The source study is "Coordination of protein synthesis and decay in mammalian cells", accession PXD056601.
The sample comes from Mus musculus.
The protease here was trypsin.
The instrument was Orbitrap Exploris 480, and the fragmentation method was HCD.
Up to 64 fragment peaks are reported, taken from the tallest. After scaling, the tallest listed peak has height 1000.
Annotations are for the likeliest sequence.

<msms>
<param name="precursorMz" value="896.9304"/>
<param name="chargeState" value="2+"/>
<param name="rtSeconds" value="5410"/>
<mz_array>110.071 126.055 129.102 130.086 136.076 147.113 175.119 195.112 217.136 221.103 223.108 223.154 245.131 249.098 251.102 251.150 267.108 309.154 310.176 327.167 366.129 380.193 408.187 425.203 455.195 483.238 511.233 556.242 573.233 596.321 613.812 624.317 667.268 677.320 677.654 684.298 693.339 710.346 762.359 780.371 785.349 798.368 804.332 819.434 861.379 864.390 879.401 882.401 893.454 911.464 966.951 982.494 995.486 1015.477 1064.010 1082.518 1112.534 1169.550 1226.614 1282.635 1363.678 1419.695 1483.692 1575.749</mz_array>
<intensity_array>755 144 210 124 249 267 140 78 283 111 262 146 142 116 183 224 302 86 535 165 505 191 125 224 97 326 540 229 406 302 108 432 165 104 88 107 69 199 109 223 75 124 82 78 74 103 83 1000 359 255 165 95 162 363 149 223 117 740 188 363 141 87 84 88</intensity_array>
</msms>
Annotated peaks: 147.113: y1 +K, 310.176: y2 +Y, 425.203: y3 +D, 556.242: y4 +M, 684.298: y5 +Q, 785.349: y6 +T, 882.401: y7 +P, 995.486: y8 +L, 1082.518: y9 +S, 1169.550: y10 +S, 1282.635: y11 +L, 1419.695: y12 +H, 710.346: y12^2, 245.131: b2 +ML, 511.233: b4 +EH, 624.317: b5 +L, 911.464: b8 +SSL, 1483.692: b13, 129.102: y1-H2O, 130.086: y1-NH3, 667.268: y5-NH3, 864.390: y7-H2O, 693.339: b6-H2O, 780.371: b7-H2O, 893.454: b8-H2O, 217.136: a2, 483.238: a4, 596.321: a5, 223.154: internal-HL-CO, 249.098: internal-EH-H2O, 251.150: internal-HL, 267.108: internal-EH, 309.154: internal-PTQ-H2O, 327.167: internal-PTQ, 380.193: internal-LEH, 573.233: internal-PTQMD, 110.071: imm. H, 136.076: imm. Y
Best match: MLEHLSSLPTQMDYK
Conf.: very high, 99%
Other possibilities: none
Mass error: -4.1 ppm
Matched intensity: 73%
Bonds covered: 13 of 14
Organism: Mus musculus
Precursor neutral mass: 1791.846 Da
Stretches of unproven order: M1-L2
Likely co-fragmented peptide: SYDVPPPPMEPDHPFYSNISKDR, 3+, precursor 896.75. Ions: 175.119: y1, 251.102: b2, 366.129: b3, 819.434: y7, 982.494: y8, 1226.614: y10, 1363.678: y11, 1575.749: y13